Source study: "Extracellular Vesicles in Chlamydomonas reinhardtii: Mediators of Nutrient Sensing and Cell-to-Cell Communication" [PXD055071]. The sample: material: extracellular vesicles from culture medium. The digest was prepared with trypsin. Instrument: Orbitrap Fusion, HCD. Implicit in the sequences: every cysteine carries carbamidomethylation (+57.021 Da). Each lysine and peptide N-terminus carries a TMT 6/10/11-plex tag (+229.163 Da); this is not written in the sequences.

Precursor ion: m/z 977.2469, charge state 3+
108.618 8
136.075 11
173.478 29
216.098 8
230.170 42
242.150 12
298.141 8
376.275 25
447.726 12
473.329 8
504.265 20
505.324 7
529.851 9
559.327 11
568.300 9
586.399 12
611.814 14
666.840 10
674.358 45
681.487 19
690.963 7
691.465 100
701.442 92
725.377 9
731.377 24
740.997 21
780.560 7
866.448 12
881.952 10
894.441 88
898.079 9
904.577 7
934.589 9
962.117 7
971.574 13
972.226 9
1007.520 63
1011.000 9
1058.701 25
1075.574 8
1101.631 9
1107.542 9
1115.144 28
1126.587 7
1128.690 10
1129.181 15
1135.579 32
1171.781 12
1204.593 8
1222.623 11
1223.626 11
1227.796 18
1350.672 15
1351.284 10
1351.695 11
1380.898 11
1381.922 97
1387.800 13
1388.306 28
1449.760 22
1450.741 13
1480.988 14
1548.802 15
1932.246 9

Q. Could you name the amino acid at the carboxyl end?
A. Residue: lysine (K).

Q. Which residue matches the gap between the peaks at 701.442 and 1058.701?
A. The gap equals 357.259 and corresponds to lysine (K) with a TMT 6/10/11-plex tag, which has a residue mass of 357.258.

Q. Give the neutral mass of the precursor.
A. Multiplying (m/z − 1.00728) by 3 gives a neutral mass of 2928.719 Da.

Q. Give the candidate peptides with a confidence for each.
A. SLEDGYLQSQVVPLLKPVEK
Confidence: 99%
Lower-ranked matches: none

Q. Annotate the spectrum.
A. 136.075 is Imm-Y, 216.098 is internal QS, 230.170 is cleaved tag, 242.150 is internal LQ, 376.275 is y1, 505.324 is y2, 529.851 is y5++, 559.327 is b3, 586.399 is y6++, 674.358 is b4, 681.487 is internal PLLK, 691.465 is y8++, 701.442 is y4, 731.377 is b5, 740.997 is y9++, 866.448 is a6, 894.441 is b6, 898.079 is y12++, 962.117 is y13++, 971.574 is precursor-NH3+++, 1007.520 is b7, 1058.701 is y5, 1115.144 is b16++, 1128.690 is y16++, 1135.579 is b8, 1171.781 is y6, 1204.593 is b9-H2O, 1222.623 is b9, 1223.626 is b9 13C, 1350.672 is b10, 1381.922 is y8, 1449.760 is b11, 1480.988 is y9, 1548.802 is b12

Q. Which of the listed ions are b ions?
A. b3, b4, b5, b6, b7, b8, b9, b10, b11, b12 and b16.

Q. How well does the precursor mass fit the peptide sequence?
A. With a calculated m/z of 977.2454, the error comes to +1.5 ppm.

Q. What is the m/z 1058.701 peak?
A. The annotation at m/z 1058.701 is y5, which stands for the last 5 residues (KPVEK), charge 1+.

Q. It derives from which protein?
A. Uncharacterized protein (CHLRE_17g701700v5, A8IQB8), residues 72 to 91.